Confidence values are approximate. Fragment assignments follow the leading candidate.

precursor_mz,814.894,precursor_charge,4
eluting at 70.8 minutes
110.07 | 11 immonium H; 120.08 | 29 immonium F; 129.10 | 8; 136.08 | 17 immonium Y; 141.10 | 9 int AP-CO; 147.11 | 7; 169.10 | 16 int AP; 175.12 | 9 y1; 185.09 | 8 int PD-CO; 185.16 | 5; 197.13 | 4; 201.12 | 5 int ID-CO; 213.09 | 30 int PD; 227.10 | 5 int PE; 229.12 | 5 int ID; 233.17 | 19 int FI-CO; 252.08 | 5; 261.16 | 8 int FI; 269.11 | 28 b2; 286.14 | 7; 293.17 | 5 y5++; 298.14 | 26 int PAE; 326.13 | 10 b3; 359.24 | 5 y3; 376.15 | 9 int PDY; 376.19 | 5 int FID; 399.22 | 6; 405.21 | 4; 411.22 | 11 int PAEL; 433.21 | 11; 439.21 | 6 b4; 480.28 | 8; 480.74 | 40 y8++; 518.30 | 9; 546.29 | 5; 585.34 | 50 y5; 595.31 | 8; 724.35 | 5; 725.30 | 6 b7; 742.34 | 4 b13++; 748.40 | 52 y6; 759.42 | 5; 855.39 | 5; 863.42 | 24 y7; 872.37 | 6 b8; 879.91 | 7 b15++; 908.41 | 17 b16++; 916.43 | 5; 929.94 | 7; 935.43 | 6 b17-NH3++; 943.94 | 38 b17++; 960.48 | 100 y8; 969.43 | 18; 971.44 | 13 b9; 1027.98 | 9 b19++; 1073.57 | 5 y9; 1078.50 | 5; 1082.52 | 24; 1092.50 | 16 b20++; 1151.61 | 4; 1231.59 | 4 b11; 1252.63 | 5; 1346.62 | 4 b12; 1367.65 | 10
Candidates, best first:
1. MHGLGNDFVFIDHFQGAPAELPDYPELAR | 0.99
Modifications: none; Molecular formula: C149H214N38O43S; Explained intensity: 79%; Precursor neutral mass: 3255.547 Da; Order not shown by the fragments: M1-H2, G5-D7, F10-I11, F14-Q15, P18-A19, P25-E26, L27-A28

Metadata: Peptides were generated by digestion with trypsin. MS/MS on Orbitrap Exploris 480, fragmentation by HCD.